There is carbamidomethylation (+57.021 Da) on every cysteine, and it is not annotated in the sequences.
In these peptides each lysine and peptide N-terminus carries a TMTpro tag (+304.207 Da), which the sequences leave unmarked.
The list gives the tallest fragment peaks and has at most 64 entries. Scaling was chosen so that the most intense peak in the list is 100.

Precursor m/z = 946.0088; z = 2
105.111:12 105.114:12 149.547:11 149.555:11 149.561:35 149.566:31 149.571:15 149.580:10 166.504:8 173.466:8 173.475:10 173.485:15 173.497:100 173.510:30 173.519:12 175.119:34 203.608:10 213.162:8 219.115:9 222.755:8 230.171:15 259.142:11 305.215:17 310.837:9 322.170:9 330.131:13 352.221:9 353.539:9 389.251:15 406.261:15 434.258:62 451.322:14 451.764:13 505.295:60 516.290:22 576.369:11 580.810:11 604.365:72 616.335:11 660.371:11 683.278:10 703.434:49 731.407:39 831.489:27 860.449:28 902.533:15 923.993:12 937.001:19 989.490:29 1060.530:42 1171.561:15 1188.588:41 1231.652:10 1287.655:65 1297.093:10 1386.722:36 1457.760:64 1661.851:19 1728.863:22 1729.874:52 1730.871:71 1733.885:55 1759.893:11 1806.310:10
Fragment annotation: 175.119 [y1+], 259.142 [y2-NH3+], 305.215 [whole tag], 330.131 [int. AEE], 389.251 [y3+], 406.261 [a1+], 434.258 [b1+], 505.295 [b2+], 576.369 [a3+], 604.365 [b3+], 660.371 [y6+], 703.434 [b4+], 731.407 [y7+], 831.489 [b5+], 860.449 [y8+], 902.533 [b6+], 937.001 [parent-H2O++], 989.490 [y9+], 1060.530 [y10+], 1171.561 [y11-NH3+], 1188.588 [y11+], 1231.652 [b9+], 1287.655 [y12+], 1386.722 [y13+], 1457.760 [y14+]
Possible peptides:
1) EAVVQAEEAAAEITR 0.99
PTMs: only the fixed ones | Elemental formula: C74[13C]7H136N20[15N]2O29 | Calculated mass: 1890.0019 Da | Bonds covered: 11 of 14 | Source protein: Nucleolar protein 56 (Nop56, Q9D6Z1) | Position in protein: 423-437 | Species: Mus musculus | Neutral mass: 1890.003 Da | Stretches of unproven order: A10-E12, I13-T14

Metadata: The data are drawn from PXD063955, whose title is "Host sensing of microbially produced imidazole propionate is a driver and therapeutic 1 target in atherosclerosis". Species: Mus musculus. Digestion protease: trypsin. Fragmentation by HCD; spectra measured on Orbitrap Fusion.